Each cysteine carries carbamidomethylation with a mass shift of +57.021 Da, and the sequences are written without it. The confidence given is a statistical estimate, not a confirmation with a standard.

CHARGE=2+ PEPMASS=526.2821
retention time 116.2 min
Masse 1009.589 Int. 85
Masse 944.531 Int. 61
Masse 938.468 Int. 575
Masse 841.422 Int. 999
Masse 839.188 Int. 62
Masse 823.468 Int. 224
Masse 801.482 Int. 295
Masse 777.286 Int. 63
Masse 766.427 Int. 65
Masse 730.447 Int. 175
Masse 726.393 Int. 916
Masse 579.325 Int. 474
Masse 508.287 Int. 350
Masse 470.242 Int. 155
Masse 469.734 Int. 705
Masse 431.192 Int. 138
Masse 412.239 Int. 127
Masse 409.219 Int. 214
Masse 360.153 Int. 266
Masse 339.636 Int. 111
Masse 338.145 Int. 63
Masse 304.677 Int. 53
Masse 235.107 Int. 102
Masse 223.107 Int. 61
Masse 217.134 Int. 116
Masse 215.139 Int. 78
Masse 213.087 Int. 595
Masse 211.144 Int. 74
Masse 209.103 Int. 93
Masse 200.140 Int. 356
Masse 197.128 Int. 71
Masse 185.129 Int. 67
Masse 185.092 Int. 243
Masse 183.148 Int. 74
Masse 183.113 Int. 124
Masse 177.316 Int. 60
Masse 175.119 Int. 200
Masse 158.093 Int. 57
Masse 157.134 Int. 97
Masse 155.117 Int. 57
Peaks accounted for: 158.093 [y_1-NH3+]; 175.119 [y_1+]; 183.148 [a_2+]; 185.092 [int. PD-CO]; 211.144 [b_2+]; 213.087 [int. PD]; 235.107 [int. SF]; 360.153 [int. PDF]; 409.219 [y_3+]; 431.192 [int. PDFA]; 508.287 [y_4+]; 579.325 [y_5+]; 726.393 [y_6+]; 841.422 [y_7+]; 938.468 [y_8+]
First choice: IPDFAVSFR [high, 99%]
Mods: none | Monoisotopic mass: 1050.5498 Da | Mass error: -0.2 ppm | Explained intensity: 61% | Protein's organism: Aquifex aeolicus | Measured neutral mass: 1050.550 Da

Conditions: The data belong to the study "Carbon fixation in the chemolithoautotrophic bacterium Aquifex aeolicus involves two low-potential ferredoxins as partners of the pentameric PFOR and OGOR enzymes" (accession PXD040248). Sample origin: Aquifex aeolicus. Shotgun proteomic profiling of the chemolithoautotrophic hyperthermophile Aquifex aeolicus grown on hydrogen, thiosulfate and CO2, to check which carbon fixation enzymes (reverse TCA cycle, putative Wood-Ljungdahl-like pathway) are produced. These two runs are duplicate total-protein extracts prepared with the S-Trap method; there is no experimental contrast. The sample: strain: VF5; material: cells; medium: SME mineral medium with H2/CO2 and thiosulfate; time: late exponential phase; extract: soluble fraction. Digestion of the proteins employed trypsin. MS instrument: Q Exactive | fragmentation: HCD.